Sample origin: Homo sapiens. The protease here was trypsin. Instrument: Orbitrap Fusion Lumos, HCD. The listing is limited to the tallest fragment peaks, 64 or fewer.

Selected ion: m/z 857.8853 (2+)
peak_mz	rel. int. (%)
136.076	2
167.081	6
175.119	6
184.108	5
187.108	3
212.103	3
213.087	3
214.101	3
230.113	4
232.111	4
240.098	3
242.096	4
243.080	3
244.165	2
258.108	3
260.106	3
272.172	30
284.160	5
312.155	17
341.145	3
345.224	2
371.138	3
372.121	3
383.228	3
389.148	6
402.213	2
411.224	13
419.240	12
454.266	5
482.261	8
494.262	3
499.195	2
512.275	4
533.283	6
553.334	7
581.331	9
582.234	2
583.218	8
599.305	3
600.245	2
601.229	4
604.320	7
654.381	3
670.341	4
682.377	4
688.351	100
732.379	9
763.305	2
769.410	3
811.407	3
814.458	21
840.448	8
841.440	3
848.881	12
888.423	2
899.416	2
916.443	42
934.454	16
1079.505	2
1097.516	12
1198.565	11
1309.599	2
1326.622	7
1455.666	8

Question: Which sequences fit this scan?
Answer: QMEQTYW[+15.9949]QANPFR
Reliability: 90%
Could also be: none found

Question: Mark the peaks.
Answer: imm Y at 136.076 | y1 at 175.119 | a2 at 232.111 | b2-H2O at 242.096 | b2-NH3 at 243.080 | b2 at 260.106 | b3-H2O at 371.138 | b3-NH3 at 372.121 | b3 at 389.148 | y3-NH3 at 402.213 | y3 at 419.240 | b4-H2O at 499.195 | y4 at 533.283 | b5-H2O at 600.245 | b5-NH3 at 601.229 | y5 at 604.320 | y6 at 732.379 | b6-H2O at 763.305 | p-H2O++ at 848.881 | y7 at 934.454 | y8 at 1097.516 | y9 at 1198.565 | y10-NH3 at 1309.599 | y10 at 1326.622 | y11 at 1455.666

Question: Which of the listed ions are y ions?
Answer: y1, y3, y4, y5, y6, y7, y8, y9, y10 and y11.

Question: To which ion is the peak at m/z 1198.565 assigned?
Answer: Peak m/z 1198.565 -> y9: the last 9 residues (TYWQANPFR), charge 1+.

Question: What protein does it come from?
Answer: Cartilage oligomeric matrix protein (COMP, P49747), residues 616 to 628.